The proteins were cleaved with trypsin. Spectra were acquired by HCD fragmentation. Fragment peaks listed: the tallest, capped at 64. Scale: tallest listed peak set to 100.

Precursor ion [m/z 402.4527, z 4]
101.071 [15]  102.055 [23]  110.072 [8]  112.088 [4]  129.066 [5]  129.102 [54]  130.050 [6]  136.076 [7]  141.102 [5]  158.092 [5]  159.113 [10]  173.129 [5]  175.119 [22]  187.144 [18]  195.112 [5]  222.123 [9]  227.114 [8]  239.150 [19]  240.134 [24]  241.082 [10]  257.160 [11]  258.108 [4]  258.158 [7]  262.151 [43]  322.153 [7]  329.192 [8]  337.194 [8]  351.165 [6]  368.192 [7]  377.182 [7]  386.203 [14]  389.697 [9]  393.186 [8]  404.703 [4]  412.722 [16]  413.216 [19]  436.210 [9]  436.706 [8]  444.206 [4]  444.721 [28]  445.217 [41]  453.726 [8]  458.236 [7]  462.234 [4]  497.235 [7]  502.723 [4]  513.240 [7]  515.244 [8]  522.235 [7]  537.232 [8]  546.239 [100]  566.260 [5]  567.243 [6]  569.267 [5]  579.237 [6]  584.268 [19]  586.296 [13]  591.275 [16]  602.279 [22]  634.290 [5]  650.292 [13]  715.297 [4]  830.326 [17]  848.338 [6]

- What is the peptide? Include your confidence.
  KQEESVQKQEAM(+15.99)R
Match probability: 99%

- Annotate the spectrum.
  101.071 immonium Q; 102.055 immonium E; 112.088 immonium R-NH3; 158.092 y1-NH3; 175.119 y1; 239.150 b2-H2O; 240.134 b2-NH3; 257.160 b2; 258.158 y2-CH4SO; 322.153 y2; 329.192 y3-CH4SO; 368.192 b3-H2O; 386.203 b3; 389.697 y6 2+; 393.186 y3; 444.206 internal-ESVQ; 444.721 y7-H2O 2+; 445.217 y7-NH3 2+; 453.726 y7 2+; 458.236 y4-CH4SO; 497.235 b4-H2O; 515.244 b4; 522.235 y4; 584.268 b5-H2O; 586.296 y5-CH4SO; 602.279 b5; 650.292 y5

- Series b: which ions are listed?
  b2, b3, b4 and b5.

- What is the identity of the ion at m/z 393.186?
  The peak at m/z 393.186 is assigned to y3, which represents the last 3 residues (AMR), charge 1+.

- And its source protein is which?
  ATPase family AAA domain-containing protein 3A (ATAD3A, Q9NVI7), residues 158 to 170 (shared; other genes: 1).